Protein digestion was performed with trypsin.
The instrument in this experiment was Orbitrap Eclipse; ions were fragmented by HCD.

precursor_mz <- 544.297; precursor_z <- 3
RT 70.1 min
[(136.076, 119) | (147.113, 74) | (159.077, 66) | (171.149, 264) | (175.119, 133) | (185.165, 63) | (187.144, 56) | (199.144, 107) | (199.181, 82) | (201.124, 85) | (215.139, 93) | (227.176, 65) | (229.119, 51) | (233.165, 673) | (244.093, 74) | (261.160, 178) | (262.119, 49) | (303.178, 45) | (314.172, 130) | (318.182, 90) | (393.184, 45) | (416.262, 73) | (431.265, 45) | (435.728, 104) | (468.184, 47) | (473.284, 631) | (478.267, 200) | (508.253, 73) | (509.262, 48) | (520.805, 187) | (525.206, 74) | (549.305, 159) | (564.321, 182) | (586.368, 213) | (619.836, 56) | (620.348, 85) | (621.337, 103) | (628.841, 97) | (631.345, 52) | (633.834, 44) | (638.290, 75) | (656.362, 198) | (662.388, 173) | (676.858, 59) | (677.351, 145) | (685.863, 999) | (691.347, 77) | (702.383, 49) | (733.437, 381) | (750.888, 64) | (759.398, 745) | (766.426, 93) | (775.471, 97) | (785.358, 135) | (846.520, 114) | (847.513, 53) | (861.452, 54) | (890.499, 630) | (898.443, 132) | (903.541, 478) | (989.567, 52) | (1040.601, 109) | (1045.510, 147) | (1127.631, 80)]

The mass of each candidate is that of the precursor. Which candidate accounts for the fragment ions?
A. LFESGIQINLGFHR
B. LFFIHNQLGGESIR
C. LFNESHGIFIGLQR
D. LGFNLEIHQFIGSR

Chosen: C (LFNESHGIFIGLQR).

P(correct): 99%
Assignments:
  175.119 y1
  233.165 a2
  244.093 int NE
  261.160 b2
  262.119 int FN
  303.178 y2
  318.182 int GIF
  393.184 b7^2+
  416.262 y3
  431.265 int GIFI
  468.184 int NESH
  473.284 y4
  520.805 y9^2+
  564.321 y10^2+
  586.368 y5
  619.836 y11-18^2+
  628.841 y11^2+
  676.858 y12-18^2+
  677.351 y12-17^2+
  685.863 y12^2+
  733.437 y6
  750.888 y13-17^2+
  759.398 y13^2+
  785.358 b7
  846.520 y7
  898.443 b8
  903.541 y8
  1040.601 y9
  1045.510 b9
  1127.631 y10